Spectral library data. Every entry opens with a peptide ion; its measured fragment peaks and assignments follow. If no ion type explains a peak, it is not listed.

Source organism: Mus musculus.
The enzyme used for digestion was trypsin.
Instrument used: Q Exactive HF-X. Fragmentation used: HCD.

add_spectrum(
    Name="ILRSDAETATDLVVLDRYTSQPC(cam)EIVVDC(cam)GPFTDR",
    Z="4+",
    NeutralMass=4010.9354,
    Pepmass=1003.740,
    msms=[(120.081, 8, "F immonium"), (133.043, 5, "C(cam) immonium"), (136.076, 9, "Y immonium"), (175.119, 14, "y_1"), (199.181, 6, "a_2"), (230.095, 6, "internal PC(cam)-CO"), (258.090, 18, "internal PC(cam)"), (290.083, 7, "internal C(cam)E"), (387.135, 45, "internal PC(cam)E"), (391.194, 6, "y_3"), (500.217, 19, "internal PC(cam)EI"), (585.335, 9, "b_5"), (587.287, 14, "b_11++"), (635.315, 16, "y_5"), (643.831, 8, "b_12++"), (692.331, 27, "y_6"), (832.873, 8, "y_14++"), (852.365, 32, "y_7"), (935.006, 8, "b_17++"), (967.394, 47, "y_8"), (1016.540, 8, "b_18++"), (1058.050, 5, "b_19-H2O++"), (1066.461, 57, "y_9"), (1067.069, 15, "b_19++"), (1101.575, 6, "b_20-H2O++"), (1102.081, 10, "b_20-H2O++ iso1"), (1110.581, 13, "b_20++"), (1165.538, 39, "y_10"), (1166.110, 12, "b_21-NH3++"), (1173.582, 14, "b_11"), (1174.608, 100, "b_21++"), (1278.616, 9, "y_11"), (1286.671, 6, "b_12"), (1367.673, 18, "b_24++"), (1407.658, 6, "y_12"), (1424.223, 6, "b_25++")]
)
Confidence: confident, 99%